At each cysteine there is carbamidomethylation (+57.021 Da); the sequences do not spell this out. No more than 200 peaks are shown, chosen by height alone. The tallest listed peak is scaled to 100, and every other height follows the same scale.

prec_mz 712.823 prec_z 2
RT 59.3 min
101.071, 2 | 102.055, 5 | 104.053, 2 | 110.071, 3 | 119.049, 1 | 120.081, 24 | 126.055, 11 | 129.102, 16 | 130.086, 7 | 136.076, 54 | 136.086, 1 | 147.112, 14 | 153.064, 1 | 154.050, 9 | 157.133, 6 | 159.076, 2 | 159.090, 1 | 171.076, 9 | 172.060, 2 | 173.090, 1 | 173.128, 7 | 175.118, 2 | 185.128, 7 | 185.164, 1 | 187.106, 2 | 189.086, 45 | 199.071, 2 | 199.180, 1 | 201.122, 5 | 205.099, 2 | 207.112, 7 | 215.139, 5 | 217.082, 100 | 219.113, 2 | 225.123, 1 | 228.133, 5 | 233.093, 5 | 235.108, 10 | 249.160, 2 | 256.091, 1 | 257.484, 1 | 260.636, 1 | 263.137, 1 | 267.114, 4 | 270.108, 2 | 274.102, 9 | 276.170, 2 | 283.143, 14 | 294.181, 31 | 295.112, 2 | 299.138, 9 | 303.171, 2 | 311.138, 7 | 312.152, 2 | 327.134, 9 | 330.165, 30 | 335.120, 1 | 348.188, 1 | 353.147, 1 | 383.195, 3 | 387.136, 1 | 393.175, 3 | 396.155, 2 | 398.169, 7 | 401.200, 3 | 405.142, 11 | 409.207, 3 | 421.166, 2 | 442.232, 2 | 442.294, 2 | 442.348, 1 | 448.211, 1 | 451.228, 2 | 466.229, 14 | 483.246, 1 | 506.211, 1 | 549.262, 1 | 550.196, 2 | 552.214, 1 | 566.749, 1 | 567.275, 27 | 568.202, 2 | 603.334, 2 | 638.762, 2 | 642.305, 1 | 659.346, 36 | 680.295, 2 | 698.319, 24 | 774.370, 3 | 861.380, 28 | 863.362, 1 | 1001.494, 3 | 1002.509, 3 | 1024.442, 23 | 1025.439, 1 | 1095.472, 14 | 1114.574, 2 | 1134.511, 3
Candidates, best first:
1) SELAYYMTGDFK	99%
Modified residues: none; Calculated monoisotopic mass: 1423.6330 Da; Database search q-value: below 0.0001; Order not shown by the fragments: S1-E2
Peak assignments:
E immonium: 102.055
M immonium: 104.053
F immonium: 120.081
y1-H2O: 129.102
y1-NH3: 130.086
Y immonium: 136.076
y1: 147.112
internal LA-CO: 157.133
internal TG: 159.076
internal LA: 185.128
a2: 189.086
b2-H2O: 199.071
internal MT-CO: 205.099
internal AY-CO: 207.112
b2: 217.082
internal MT: 233.093
internal AY: 235.108
internal TGD-H2O: 256.091
internal YM-CO: 267.114
internal TGD: 274.102
y2-H2O: 276.170
y2: 294.181
internal YM: 295.112
internal YY-CO: 299.138
b3-H2O: 312.152
internal YY: 327.134
b3: 330.165
b4-H2O: 383.195
internal YMT: 396.155
internal AYY: 398.169
b4: 401.200
internal MTGD: 405.142
y3: 409.207
y4: 466.229
y5-H2O: 549.262
y5: 567.275
y6: 698.319
y7: 861.380
y8: 1024.442
y8+i: 1025.439
y9: 1095.472

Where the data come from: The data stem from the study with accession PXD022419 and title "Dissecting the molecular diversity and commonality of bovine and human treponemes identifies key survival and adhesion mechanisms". The sample: material: cell pellet. The digest was prepared with trypsin. The mass spectrometer used for acquisition was Q Exactive.